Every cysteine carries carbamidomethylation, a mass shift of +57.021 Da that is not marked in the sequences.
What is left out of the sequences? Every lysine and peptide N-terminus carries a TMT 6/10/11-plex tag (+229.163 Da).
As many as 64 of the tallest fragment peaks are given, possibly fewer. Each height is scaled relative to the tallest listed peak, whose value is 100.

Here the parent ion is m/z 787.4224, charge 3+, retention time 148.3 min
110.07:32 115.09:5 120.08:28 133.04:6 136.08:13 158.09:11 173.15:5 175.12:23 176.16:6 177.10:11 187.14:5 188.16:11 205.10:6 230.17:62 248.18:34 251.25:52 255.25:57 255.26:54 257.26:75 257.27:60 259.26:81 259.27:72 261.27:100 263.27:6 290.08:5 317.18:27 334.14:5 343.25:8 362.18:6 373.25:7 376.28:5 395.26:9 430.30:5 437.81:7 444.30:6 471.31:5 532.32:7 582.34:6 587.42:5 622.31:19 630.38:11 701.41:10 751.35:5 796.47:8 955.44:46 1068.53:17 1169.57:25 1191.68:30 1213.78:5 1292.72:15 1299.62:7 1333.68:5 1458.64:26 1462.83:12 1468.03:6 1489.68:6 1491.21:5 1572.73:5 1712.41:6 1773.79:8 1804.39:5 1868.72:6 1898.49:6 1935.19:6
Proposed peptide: KTTICETLGFEGWGFR
Match confidence: firm
Next best: none
PTMs: only the fixed ones
Elemental formula: C102[13C]8H168N24[15N]2O29S
Calculated mass: 2359.2400 Da
Error: +2.3 ppm
Share of listed intensity explained: 29%
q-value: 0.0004
Taxon: Mytilus galloprovincialis
Measured neutral mass: 2359.245 Da
Peaks accounted for: imm. F (120.08); imm. C(cam) (133.04); y1-17 (158.09); y1 (175.12); intact tag (230.17); int GFE (334.14); y3-17 (362.18); b3(2+) (395.26); b1 (587.42); y5 (622.31); y6 (751.35); y8 (955.44); y9 (1068.53); y10 (1169.57); b6 (1191.68); b7 (1292.72); y12 (1458.64); b9 (1462.83)

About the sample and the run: Biological source: Mytilus galloprovincialis. The sample: material: oocytes; multiplexed conditions: seawater control, DMSO 1.5 M, ethylene glycol 1.5 M, each cryoprotectant with flash freezing or monitored slow freezing; fraction: 8. Proteins were digested with trypsin. The instrument was LTQ Orbitrap Elite.